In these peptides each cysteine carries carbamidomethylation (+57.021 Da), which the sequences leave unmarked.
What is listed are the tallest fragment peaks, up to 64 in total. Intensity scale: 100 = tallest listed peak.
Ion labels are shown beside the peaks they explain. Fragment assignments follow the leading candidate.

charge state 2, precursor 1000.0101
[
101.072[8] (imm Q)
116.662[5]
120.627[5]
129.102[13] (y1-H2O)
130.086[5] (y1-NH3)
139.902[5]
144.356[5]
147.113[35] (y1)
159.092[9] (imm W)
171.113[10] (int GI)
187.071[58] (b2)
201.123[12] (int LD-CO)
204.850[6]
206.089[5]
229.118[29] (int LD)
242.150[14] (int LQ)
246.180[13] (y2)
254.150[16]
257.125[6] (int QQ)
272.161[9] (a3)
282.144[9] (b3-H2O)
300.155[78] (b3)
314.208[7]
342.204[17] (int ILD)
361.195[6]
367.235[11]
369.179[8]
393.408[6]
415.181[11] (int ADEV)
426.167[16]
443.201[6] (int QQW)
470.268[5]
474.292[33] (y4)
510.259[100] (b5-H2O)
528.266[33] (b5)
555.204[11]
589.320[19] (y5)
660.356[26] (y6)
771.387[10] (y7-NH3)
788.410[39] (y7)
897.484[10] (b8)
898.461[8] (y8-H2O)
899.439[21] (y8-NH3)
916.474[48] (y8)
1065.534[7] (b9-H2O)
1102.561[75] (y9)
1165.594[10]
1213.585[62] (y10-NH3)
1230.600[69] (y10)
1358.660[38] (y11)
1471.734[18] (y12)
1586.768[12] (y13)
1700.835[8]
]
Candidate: EGILDLQQWQQADEVVK
Match probability: 99%
Mods: none | Chemical formula: C88H139N23O30 | Calculated monoisotopic mass: 1998.0058 Da | Precursor error: -0.1 ppm | Share of listed intensity explained: 88% | Backbone bonds with an ion: 14 of 16 | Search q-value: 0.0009 | From protein: Retrotransposon hot spot (RHS) protein, putative (3B10.180, Q584M8) | Protein positions: 131-147 | Taxon: Trypanosoma brucei | Measured neutral mass: 1998.006 Da | Residues whose order the peaks leave open: E1-G2, E14-V15

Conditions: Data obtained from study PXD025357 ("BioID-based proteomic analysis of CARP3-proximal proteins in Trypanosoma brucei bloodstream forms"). The biological source of the sample is Trypanosoma brucei. Digestion protease: trypsin. The measurements were made on Q Exactive. Note that fragments of known charge are reported as if singly charged.